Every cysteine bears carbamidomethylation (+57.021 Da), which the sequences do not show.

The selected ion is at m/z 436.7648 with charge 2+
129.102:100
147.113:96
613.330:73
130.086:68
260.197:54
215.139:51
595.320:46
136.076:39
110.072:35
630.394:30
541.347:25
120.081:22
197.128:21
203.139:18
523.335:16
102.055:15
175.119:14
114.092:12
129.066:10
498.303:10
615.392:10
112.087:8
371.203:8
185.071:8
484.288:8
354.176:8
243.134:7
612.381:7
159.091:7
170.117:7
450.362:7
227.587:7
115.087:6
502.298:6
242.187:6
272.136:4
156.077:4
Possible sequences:
1. EIVRDIK [60%]
Neutral mass: 871.515 Da
Peak annotations: {"102.06": "a1", "112.09": "imm(R-NH3)", "129.10": "y1-H2O", "130.09": "y1-NH3", "147.11": "y1", "215.14": "a2", "242.19": "y2-H2O", "243.13": "b2", "260.20": "y2", "272.14": "RD internal", "371.20": "VRD internal", "484.29": "IVRD internal", "498.30": "b4", "595.32": "b5-H2O", "612.38": "y5-H2O", "613.33": "b5", "630.39": "y5"}

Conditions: The analysed material came from Equus caballus. Recorded for this sample: material: synovial fluid; extract: ProteoMiner depleted. Digest: trypsin. MS used: Q Exactive.